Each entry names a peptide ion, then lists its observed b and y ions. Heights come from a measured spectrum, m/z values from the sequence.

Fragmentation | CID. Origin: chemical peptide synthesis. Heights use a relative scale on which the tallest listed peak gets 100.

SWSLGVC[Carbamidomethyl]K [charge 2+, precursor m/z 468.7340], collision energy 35
274.119	53	b(2)
307.143	6	y(2)
361.151	6	b(3)
406.212	3	y(3)
425.218	3	y(7)^2
463.233	18	y(4)
531.256	1	b(5)
576.317	11	y(5)
630.325	2	b(6)
663.349	100	y(6)
790.355	3	b(7)

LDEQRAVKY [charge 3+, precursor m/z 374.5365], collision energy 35
182.081	2	y(1)
229.118	11	b(2)
310.176	1	y(2)
318.695	2	y(5)^2
321.664	1	b(5)^2
357.182	3	b(6)^2
358.161	2	b(3)
382.724	10	y(6)^2
447.246	60	y(7)^2
480.282	4	y(4)
504.759	100	y(8)^2

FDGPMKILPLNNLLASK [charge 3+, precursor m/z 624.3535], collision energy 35
234.145	3	y(2)
263.103	11	b(2)
305.182	6	y(3)
320.124	2	b(3)
380.222	3	y(7)^2
395.202	2	b(7)^2
418.266	12	y(4)
451.744	22	b(8)^2
485.290	92	y(9)^2
500.270	9	b(9)^2
531.350	8	y(5)
541.832	9	y(10)^2
548.217	8	b(5)
556.812	13	b(10)^2
598.374	10	y(11)^2
613.834	5	b(11)^2
645.393	11	y(6)
662.422	4	y(12)^2
670.855	7	b(12)^2
676.312	7	b(6)
727.397	15	b(13)^2
759.436	35	y(7)
776.468	12	y(14)^2
783.939	7	b(14)^2
789.396	17	b(7)
804.979	100	y(15)^2
819.458	6	b(15)^2
862.492	17	y(16)^2
872.520	9	y(8)
902.480	45	b(8)
969.573	80	y(9)
1112.617	3	b(10)

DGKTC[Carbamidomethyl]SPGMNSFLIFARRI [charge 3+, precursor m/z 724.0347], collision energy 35
301.151	2	b(3)
402.198	4	b(4)
562.229	3	b(5)
618.864	2	y(10)^2
641.763	2	b(12)^2
649.261	5	b(6)
662.410	1	y(5)
684.384	1	y(11)^2
698.305	1	b(13)^2
712.895	6	y(12)^2
761.422	45	y(13)^2
804.938	32	y(14)^2
828.381	2	b(15)^2
884.953	64	y(15)^2
935.477	100	y(16)^2
1020.001	1	b(18)^2